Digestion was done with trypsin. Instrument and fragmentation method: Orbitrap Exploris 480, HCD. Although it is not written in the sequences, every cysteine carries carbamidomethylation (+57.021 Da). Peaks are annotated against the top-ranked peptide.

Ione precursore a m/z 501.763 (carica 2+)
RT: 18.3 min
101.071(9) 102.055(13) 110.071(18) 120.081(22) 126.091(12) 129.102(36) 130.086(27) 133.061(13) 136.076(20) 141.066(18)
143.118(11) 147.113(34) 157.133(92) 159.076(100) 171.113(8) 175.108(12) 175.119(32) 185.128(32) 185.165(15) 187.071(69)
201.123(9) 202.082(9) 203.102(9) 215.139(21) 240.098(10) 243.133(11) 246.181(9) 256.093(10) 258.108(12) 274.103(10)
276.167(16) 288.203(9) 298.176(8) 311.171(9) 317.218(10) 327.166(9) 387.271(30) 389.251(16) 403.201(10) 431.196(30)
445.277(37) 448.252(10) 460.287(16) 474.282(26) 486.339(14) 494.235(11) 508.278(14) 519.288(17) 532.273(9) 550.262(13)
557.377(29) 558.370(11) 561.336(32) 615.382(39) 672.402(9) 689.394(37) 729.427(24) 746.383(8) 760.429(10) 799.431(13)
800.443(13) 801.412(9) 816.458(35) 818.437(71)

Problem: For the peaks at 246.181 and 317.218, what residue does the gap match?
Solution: Peak-to-peak difference 71.037; matches alanine (A), residue mass 71.037.

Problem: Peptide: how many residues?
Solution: Peptide length = 11 residues.

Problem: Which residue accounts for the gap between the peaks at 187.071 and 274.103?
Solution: Measured gap 87.032 versus residue mass 87.032: a match to serine (S).

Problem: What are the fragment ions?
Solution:
147.113: y1
246.181: y2
317.218: y3
445.277: y5
615.382: y7
729.427: y8
816.458: y9
187.071: b2
274.103: b3
129.102: y1-H2O
130.086: y1-NH3
799.431: y9-NH3
256.093: b3-H2O
159.076: a2

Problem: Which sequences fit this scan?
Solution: DASNGLGAAVK - near certain

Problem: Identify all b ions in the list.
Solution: b2 and b3.